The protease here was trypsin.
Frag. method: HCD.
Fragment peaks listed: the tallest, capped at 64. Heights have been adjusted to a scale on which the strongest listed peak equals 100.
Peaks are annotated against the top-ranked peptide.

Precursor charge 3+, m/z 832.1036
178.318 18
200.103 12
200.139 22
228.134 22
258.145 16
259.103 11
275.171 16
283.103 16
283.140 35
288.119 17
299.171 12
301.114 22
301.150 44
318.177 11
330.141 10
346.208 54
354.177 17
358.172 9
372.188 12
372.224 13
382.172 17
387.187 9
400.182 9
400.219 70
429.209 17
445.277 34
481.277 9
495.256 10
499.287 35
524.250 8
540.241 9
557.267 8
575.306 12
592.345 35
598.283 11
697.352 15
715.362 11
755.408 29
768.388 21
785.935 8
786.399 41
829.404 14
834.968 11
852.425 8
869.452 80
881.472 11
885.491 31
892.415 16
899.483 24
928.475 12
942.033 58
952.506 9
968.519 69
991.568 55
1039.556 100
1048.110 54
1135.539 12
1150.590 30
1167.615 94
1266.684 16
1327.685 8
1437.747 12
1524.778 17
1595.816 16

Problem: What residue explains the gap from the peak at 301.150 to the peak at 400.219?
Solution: With a residue mass of 99.068, valine (V) matches the gap of 99.069.

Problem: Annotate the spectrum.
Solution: 275.171 y2, 346.208 y3, 445.277 y4, 592.345 y5, 755.408 y6, 869.452 y7, 968.519 y8, 1039.556 y9, 1167.615 y10, 1266.684 y11, 1437.747 y13, 1524.778 y14, 1595.816 y15, 301.150 b3, 400.219 b4, 499.287 b5, 715.362 b7, 786.399 b8, 899.483 b9, 1327.685 b14, 258.145 y2-17, 852.425 y7-17, 1150.590 y10-17, 283.140 b3-18, 481.277 b5-18, 697.352 b7-18, 768.388 b8-18, 881.472 b9-18, 952.506 b10-18, 372.224 a4, 200.103 int QA, 200.139 int QV-28, 228.134 int QV, 259.103 int SGN, 288.119 int SEA, 299.171 int VQA, 330.141 int ASGN, 358.172 int SGNV, 387.187 int VSEA, 524.250 int VNYF

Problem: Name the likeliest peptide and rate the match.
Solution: ATQVVSEAIASGNVQAVNYFVAQK
Match probability: 99%
Other possibilities: none found

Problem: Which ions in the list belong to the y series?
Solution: y2, y3, y4, y5, y6, y7, y8, y9, y10, y11, y13, y14 and y15.

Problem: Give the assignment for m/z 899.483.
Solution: m/z 899.483 is labelled b9, which refers to the first 9 residues (ATQVVSEAI), charge 1+.

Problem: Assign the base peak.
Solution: That peak, m/z 1039.556, is y9: the last 9 residues (AVNYFVAQK), charge 1+.